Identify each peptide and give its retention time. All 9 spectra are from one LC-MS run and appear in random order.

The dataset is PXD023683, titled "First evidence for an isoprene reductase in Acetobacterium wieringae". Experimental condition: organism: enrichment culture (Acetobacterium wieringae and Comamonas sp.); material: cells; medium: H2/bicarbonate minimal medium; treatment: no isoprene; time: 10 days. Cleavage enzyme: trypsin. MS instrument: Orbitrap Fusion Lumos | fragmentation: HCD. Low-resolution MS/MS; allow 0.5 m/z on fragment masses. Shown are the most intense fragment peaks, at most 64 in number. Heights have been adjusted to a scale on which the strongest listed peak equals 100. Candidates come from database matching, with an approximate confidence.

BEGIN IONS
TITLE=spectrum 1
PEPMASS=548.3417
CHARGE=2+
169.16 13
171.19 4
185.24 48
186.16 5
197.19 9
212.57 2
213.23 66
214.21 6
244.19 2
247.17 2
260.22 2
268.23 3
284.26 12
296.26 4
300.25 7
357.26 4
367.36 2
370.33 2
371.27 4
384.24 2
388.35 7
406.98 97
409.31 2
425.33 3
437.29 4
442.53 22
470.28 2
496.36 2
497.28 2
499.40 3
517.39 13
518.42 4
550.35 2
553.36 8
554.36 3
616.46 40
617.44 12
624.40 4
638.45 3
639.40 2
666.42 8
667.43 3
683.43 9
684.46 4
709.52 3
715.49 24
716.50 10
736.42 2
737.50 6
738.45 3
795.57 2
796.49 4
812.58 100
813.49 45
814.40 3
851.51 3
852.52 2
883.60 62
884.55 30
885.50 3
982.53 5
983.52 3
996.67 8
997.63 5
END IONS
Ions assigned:
* 260.22 = y2
* 388.35 = y3
* 517.39 = y4
* 616.46 = y5
* 715.49 = y6
* 812.58 = y7
* 406.98 = y7^2
* 883.60 = y8
* 442.53 = y8^2
* 996.67 = y9
* 213.23 = b2
* 284.26 = b3
* 370.33 = y3-H2O
* 371.27 = y3-NH3
* 499.40 = y4-H2O
* 795.57 = y7-NH3
* 185.24 = a2
* 518.42 = y4 13C
* 617.44 = y5 13C
* 716.50 = y6 13C
* 813.49 = y7 13C
* 884.55 = y8 13C
* 997.63 = y9 13C
Match: VLAPVVEQLK - near certain
Elution time: 33.3 minutes

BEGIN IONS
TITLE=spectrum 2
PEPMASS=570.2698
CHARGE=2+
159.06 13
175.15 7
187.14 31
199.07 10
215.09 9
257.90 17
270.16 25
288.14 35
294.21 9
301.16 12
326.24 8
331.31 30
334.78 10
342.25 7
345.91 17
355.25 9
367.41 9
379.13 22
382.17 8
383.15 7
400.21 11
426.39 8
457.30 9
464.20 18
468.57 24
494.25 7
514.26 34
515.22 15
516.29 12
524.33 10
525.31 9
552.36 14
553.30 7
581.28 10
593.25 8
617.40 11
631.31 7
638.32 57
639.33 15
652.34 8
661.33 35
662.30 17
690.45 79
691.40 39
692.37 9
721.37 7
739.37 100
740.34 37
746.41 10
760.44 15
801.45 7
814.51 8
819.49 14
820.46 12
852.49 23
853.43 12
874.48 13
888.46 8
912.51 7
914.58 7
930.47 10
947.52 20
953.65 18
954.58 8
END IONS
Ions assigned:
* 175.15 = y1
* 379.13 = y3
* 494.25 = y4
* 581.28 = y5
* 638.32 = y6
* 739.37 = y7
* 852.49 = y8
* 187.14 = b2
* 288.14 = b3
* 215.09 = y2-NH3
* 721.37 = y7-H2O
* 270.16 = b3-H2O
* 947.52 = b10-H2O
* 159.06 = a2
* 639.33 = y6 13C
* 740.34 = y7 13C
* 853.43 = y8 13C
Match: GETLTGSDFGR - near certain
Elution time: 28.1 minutes

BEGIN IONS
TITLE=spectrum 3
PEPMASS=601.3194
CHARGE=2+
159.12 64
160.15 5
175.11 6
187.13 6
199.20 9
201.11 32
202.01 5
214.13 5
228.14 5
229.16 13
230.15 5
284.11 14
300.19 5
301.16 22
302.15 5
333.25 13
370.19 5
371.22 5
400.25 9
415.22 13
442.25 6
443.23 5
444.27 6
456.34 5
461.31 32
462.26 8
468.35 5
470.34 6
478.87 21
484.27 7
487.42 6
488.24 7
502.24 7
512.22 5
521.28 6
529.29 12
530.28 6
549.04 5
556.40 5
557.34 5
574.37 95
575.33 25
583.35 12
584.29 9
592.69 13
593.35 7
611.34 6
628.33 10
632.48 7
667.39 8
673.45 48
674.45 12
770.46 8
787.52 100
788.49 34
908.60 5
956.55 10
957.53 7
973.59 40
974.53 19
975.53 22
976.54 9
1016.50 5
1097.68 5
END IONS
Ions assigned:
* 175.11 = y1
* 333.25 = y3
* 461.31 = y4
* 574.37 = y5
* 673.45 = y6
* 787.52 = y7
* 973.59 = y8
* 487.42 = y8^2
* 229.16 = b2
* 415.22 = b3
* 529.29 = b4
* 628.33 = b5
* 956.55 = b8
* 228.14 = y2-H2O
* 444.27 = y4-NH3
* 556.40 = y5-H2O
* 557.34 = y5-NH3
* 770.46 = y7-NH3
* 512.22 = b4-NH3
* 611.34 = b5-NH3
* 201.11 = a2
* 592.69 = precursor-H2O^2
* 159.12 = imm(W)
* 462.26 = y4 13C
* 530.28 = b4 13C
* 575.33 = y5 13C
* 674.45 = y6 13C
* 788.49 = y7 13C
* 957.53 = b8 13C
* 974.53 = y8 13C
Match: DLWNVIQSAR - near certain
Elution time: 39.2 minutes

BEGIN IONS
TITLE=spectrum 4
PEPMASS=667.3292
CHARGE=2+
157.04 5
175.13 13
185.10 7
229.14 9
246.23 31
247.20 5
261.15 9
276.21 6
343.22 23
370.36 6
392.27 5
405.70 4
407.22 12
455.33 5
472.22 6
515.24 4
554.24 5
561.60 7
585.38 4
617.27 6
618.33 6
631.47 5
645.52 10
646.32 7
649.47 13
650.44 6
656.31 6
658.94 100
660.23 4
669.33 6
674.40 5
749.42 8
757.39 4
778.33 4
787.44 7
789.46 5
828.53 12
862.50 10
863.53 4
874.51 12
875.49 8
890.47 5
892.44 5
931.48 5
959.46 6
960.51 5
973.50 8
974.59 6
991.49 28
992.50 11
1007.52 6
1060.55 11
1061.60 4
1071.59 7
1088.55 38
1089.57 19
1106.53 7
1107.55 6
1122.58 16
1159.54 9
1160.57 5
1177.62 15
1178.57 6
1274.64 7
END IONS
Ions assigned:
* 175.13 = y1
* 246.23 = y2
* 749.42 = y7
* 862.50 = y8
* 991.49 = y9
* 1106.53 = y10
* 1177.62 = y11
* 343.22 = b3
* 472.22 = b4
* 585.38 = b5
* 656.31 = b6
* 757.39 = b7
* 828.53 = b8
* 959.46 = b9
* 1088.55 = b10
* 1159.54 = b11
* 229.14 = y2-NH3
* 973.50 = y9-H2O
* 455.33 = b4-NH3
* 1071.59 = b10-NH3
* 931.48 = a9
* 1060.55 = a10
* 863.53 = y8 13C
* 960.51 = b9 13C
* 992.50 = y9 13C
* 1107.55 = y10 13C
* 1178.57 = y11 13C
Match: RADELATAMEAR - near certain
Elution time: 27.9 minutes

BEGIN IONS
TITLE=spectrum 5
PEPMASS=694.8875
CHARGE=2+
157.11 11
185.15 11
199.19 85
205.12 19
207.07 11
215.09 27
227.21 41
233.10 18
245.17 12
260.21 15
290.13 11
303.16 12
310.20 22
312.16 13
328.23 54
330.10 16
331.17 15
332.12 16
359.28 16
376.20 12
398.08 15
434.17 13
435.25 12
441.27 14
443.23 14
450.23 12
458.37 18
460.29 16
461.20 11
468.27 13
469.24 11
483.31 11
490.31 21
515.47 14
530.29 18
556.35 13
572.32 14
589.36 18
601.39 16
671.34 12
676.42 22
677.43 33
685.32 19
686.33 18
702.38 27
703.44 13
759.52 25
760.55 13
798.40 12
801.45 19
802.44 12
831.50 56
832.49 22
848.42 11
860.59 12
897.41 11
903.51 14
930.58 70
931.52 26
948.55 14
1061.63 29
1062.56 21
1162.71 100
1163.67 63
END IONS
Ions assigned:
* 260.21 = y2
* 460.29 = y4
* 589.36 = y5
* 702.38 = y6
* 831.50 = y7
* 930.58 = y8
* 1061.63 = y9
* 1162.71 = y10
* 227.21 = b2
* 328.23 = b3
* 572.32 = y5-NH3
* 310.20 = b3-H2O
* 441.27 = b4-H2O
* 199.19 = a2
* 530.29 = a5
* 703.44 = y6 13C
* 832.49 = y7 13C
* 931.52 = y8 13C
* 1062.56 = y9 13C
* 1163.67 = y10 13C
Match: LITMVELEEAIK - near certain
Elution time: 41.0 minutes

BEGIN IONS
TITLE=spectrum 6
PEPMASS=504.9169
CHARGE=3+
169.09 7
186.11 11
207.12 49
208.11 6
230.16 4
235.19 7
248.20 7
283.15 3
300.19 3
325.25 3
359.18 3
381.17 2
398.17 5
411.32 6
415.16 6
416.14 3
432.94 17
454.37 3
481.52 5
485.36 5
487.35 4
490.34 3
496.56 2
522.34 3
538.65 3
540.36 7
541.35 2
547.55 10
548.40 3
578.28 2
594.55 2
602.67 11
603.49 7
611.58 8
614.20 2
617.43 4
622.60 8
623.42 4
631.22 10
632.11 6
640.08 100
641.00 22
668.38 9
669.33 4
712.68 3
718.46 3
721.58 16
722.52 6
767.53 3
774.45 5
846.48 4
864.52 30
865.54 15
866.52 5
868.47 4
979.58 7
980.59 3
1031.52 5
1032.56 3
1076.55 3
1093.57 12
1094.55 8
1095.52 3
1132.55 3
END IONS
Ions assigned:
* 248.20 = y2
* 411.32 = y3
* 540.36 = y4
* 668.38 = y5
* 767.53 = y6
* 864.52 = y7
* 432.94 = y7^2
* 979.58 = y8
* 490.34 = y8^2
* 1093.57 = y9
* 547.55 = y9^2
* 640.08 = y11^2
* 721.58 = y12^2
* 235.19 = b2
* 325.25 = b6^2
* 487.35 = b9^2
* 230.16 = y2-H2O
* 522.34 = y4-H2O
* 846.48 = y7-H2O
* 207.12 = a2
* 602.67 = y10-H2O^2 or y10-NH3^2
* 541.35 = y4 13C
* 669.33 = y5 13C
* 865.54 = y7 13C
* 980.59 = y8 13C
* 1094.55 = y9 13C
Match: AYGQNDPVKEYTK - near certain
Elution time: 25.3 minutes

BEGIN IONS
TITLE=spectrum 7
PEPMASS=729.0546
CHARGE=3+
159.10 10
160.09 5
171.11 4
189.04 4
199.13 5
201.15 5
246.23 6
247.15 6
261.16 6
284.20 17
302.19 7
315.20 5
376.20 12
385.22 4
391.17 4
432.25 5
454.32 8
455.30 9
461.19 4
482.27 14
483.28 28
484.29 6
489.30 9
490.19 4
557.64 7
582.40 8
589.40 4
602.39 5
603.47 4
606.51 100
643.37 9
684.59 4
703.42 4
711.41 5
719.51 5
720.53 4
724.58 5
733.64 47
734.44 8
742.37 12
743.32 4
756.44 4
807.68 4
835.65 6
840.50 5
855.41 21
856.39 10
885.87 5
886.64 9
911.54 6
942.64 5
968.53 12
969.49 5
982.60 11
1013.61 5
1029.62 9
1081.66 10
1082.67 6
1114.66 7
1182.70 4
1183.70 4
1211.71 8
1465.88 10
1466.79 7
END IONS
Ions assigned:
* 261.16 = y2
* 703.42 = y6
* 840.50 = y7
* 911.54 = y8
* 982.60 = y9
* 1081.66 = y10
* 1182.70 = y11
* 1465.88 = y14
* 733.64 = y14^2
* 489.30 = y14^3
* 835.65 = y16^2
* 942.64 = y18^2
* 189.04 = b2
* 302.19 = b3
* 742.37 = b15^2
* 171.11 = b2-H2O
* 284.20 = b3-H2O
* 1082.67 = y10 13C
* 1183.70 = y11 13C
* 1466.79 = y14 13C
Match: TSIITGFPGETVAAHTDLINK - near certain
Elution time: 35.9 minutes

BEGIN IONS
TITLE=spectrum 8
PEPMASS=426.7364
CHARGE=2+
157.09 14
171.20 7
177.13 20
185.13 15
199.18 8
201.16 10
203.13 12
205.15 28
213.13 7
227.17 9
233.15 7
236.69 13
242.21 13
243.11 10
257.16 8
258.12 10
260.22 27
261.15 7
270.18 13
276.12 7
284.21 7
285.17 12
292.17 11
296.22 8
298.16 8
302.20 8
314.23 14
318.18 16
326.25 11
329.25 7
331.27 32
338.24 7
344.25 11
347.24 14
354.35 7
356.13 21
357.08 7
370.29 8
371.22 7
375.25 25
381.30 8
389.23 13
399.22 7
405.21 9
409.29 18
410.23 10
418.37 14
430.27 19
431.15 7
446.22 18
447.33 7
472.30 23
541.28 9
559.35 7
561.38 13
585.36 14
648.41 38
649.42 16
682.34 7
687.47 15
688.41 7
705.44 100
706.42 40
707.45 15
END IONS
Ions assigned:
* 260.22 = y2
* 331.27 = y3
* 430.27 = y4
* 561.38 = y5
* 648.41 = y6
* 705.44 = y7
* 205.15 = b2
* 292.17 = b3
* 242.21 = y2-H2O
* 314.23 = y3-NH3
* 405.21 = b4-H2O
* 177.13 = a2
* 431.15 = y4 13C
* 649.42 = y6 13C
Match: FGSMVALK - near certain
Elution time: 31.2 minutes

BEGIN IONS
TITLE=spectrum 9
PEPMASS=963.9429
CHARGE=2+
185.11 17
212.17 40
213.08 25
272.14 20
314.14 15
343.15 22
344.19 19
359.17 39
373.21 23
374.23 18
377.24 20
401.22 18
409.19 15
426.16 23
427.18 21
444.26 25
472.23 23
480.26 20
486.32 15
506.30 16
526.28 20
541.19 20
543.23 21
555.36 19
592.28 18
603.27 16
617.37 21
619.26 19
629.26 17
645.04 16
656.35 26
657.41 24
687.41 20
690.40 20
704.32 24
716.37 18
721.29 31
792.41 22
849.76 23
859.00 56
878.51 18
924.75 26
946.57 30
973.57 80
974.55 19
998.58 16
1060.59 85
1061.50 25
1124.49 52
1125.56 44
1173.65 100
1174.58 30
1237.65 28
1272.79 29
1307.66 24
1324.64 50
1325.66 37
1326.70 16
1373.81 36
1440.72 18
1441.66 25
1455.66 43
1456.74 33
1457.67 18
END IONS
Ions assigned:
* 409.19 = y3
* 480.26 = y4
* 617.37 = y5
* 1124.49 = y10
* 1237.65 = y11
* 619.26 = y11^2
* 1324.64 = y12
* 1455.66 = y13
* 359.17 = b4
* 472.23 = b5
* 603.27 = b6
* 690.40 = b7
* 212.17 = b3-H2O
* 444.26 = a5
* 1125.56 = y10 13C
* 1325.66 = y12 13C
* 1456.74 = y13 13C
Match: ATGEIMSIGSSFEHAMMK - near certain
Elution time: 37.7 minutes